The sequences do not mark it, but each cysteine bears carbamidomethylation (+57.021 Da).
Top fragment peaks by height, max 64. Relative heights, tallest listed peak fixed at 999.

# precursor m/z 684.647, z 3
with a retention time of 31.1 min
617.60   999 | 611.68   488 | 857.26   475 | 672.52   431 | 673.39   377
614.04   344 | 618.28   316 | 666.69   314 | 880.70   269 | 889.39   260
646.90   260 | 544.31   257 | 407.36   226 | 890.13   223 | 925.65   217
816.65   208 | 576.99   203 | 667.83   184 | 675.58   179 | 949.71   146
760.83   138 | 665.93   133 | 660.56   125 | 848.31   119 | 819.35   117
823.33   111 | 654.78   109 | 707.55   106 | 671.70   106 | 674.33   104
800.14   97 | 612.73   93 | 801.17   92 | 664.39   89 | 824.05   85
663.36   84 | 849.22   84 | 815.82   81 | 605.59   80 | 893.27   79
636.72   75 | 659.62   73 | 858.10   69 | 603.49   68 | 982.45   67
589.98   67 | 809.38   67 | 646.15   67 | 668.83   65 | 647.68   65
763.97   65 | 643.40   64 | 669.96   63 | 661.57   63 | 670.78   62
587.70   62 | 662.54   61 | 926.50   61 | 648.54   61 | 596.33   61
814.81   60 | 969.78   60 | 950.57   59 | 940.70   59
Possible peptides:
1. NCEQCK(+6)PFYFQHPER(+6) - 0.99
Modified residues: a heavy SILAC label on K6 and a heavy SILAC label on R15; Chemical formula: C77[13C]12H126N26O26S2; Calculated mass: 2050.9181 Da; Matched intensity: 34%; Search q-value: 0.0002; Organism: Mus musculus; Measured neutral mass: 2050.919 Da
Marked peaks: y3 at 407.36, y4 at 544.31, y5 at 672.52, y6 at 819.35, y7 at 982.45, y9^2+ at 614.04, y11^2+ at 760.83, y13^2+ at 889.39, y14^2+ at 969.78, y14^3+ at 646.90, b9^2+ at 617.60, b12^2+ at 823.33, b6-17 at 809.38

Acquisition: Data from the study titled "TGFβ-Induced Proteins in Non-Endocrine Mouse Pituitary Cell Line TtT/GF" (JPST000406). The sample derives from Mus musculus. Conditions of this sample: strain: TtT/GF; material: cultured cells; silac mix: vehicle (light) and TGFβ (heavy); fraction: fraction 14. Proteins were cut into peptides with trypsin. What were the spectra measured on? LTQ Orbitrap. Fragment masses are of low resolution, good to about 0.5 m/z.